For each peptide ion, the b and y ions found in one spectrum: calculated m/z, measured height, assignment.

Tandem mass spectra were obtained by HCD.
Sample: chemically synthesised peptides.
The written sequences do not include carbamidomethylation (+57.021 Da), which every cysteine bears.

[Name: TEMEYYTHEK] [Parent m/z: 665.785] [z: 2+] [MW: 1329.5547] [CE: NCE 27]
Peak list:
147.11=40 y1
231.10=999 b2
276.16=70 y2
362.14=150 b3
413.21=130 y3
420.70=20 y6++
485.22=20 y7++
491.18=130 b4
514.26=190 y4
550.74=380 y8++
615.26=80 y9++
654.24=30 b5
677.33=340 y5
840.39=559 y6
969.43=480 y7
1055.41=20 b8
1100.47=859 y8
1184.46=30 b9
1229.51=30 y9

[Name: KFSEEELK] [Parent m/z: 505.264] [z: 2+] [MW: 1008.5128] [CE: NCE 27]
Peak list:
147.11=333 y1
260.20=624 y2
276.17=139 b2
363.20=14 b3
389.24=69 y3
441.22=28 y7++
492.25=28 b4
518.28=97 y4
621.29=42 b5
647.32=55 y5
734.36=749 y6
750.33=291 b6
863.41=180 b7
881.43=999 y7

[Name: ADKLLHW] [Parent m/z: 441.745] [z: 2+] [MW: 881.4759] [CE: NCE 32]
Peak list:
187.07=160 b2
205.10=370 y1
315.17=80 b3
339.70=90 b6++
342.16=999 y2
348.71=300 y5++
406.23=210 y6++
428.25=290 b4
455.24=300 y3
541.33=140 b5
568.32=430 y4
678.39=310 b6
696.42=320 y5
811.45=110 y6

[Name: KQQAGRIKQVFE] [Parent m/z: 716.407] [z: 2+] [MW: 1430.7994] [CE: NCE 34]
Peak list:
148.06=186 y1
257.16=280 b2
295.13=599 y2
335.19=13 b6++
385.22=133 b3
391.74=40 b7++
394.20=40 y3
455.78=213 b8++
519.81=786 b9++
522.26=53 y4
569.35=999 b10++
588.33=53 y10++
642.88=586 b11++
650.35=80 y5
652.36=186 y11++
669.38=147 b6
763.43=27 y6
782.46=280 b7
910.56=360 b8
919.54=27 y7
976.56=240 y8
1038.62=173 b9
1047.59=373 y9
1137.69=80 b10
1175.65=613 y10
1303.71=253 y11

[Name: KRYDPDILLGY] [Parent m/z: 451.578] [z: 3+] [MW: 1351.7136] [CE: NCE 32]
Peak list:
182.08=999 y1
239.10=579 y2
282.15=30 b4++
352.19=30 y3
388.19=400 b6++
444.73=559 b7++
501.27=150 b8++
557.82=10 b9++
563.29=260 b4
775.37=430 b6
888.46=669 b7
1001.54=300 b8

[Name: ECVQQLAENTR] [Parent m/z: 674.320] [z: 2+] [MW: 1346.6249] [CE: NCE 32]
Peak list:
175.12=110 y1
276.17=100 y2
290.08=569 b2
389.15=210 b3
390.21=250 y3
519.25=460 y4
590.29=999 y5
703.37=809 y6
831.43=899 y7
959.49=869 y8
1058.56=450 y9

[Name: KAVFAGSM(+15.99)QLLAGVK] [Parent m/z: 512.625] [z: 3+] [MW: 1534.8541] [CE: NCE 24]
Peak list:
147.11=170 y1
200.14=20 b2
244.17=30 y5++
246.18=40 y2
299.21=150 b3
300.71=40 y6++
303.20=170 y3
331.19=10 b7++
364.74=40 y7++
374.24=360 y4
404.70=60 b8++
438.25=240 y8++
446.28=160 b4
468.73=230 b9++
481.77=90 y9++
487.32=999 y5
510.28=70 y10++
517.31=170 b5
525.28=140 b10++
545.80=100 y11++
574.33=260 b6
581.82=40 b11++
600.41=619 y6
619.33=110 y12++
645.85=40 b13++
661.37=290 b7
668.87=20 y13++
728.47=659 y7
808.40=180 b8
875.50=70 y8
936.46=260 b9
1019.56=30 y10
1049.54=40 b10

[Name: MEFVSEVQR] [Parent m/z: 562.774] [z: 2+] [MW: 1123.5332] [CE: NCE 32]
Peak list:
175.12=100 y1
261.09=879 b2
303.18=50 y2
402.25=120 y3
408.16=310 b3
507.23=10 b4
531.29=120 y4
618.32=999 y5
717.39=480 y6
864.46=819 y7
993.50=160 y8

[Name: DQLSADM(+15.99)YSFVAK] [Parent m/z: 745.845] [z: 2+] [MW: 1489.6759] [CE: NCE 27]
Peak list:
147.11=40 y1
218.15=130 y2
244.09=999 b2
317.22=60 y3
357.18=200 b3
444.21=60 b4
464.29=50 y4
524.24=20 y9++
551.32=60 y5
567.76=20 y10++
624.30=90 y11++
714.38=60 y6
861.42=60 y7
976.44=160 y8
1047.48=190 y9
1134.51=460 y10
1247.60=180 y11